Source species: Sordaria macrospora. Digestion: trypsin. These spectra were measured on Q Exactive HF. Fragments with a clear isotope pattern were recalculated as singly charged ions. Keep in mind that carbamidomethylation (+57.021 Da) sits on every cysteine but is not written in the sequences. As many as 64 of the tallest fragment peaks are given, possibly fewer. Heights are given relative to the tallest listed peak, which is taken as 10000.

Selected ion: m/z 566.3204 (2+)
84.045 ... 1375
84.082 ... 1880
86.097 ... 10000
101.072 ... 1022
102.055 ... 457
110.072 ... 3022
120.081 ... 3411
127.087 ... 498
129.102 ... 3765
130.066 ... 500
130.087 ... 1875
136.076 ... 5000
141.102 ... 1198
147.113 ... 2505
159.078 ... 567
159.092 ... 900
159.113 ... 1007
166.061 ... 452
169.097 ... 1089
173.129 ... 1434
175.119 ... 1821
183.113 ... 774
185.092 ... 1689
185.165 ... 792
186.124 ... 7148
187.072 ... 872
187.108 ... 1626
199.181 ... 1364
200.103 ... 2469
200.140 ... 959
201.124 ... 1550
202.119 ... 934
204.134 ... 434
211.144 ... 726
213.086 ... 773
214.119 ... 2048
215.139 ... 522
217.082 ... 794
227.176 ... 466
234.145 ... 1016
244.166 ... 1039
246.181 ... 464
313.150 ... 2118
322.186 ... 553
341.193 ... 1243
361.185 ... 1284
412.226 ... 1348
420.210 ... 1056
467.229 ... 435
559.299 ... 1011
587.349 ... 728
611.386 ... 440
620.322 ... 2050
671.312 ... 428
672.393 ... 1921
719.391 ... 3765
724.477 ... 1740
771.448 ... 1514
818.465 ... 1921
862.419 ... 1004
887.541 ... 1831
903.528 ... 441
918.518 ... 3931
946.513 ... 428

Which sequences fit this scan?
NVFVIFAHGK
Posterior probability: 99%

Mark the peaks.
84.082  imm K-NH3
86.097  imm L/I
110.072  imm H
120.081  imm F
129.102  y1-H2O
130.087  y1-NH3
147.113  y1
186.124  a2
187.108  y2-NH3
204.134  y2
214.119  b2
341.193  y3
361.185  b3
412.226  y4
559.299  y5
771.448  y7
918.518  y8

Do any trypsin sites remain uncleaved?
None present.

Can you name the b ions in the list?
b2 and b3.

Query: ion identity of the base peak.
m/z 86.097: imm L/I, the immonium ion of leucine or isoleucine.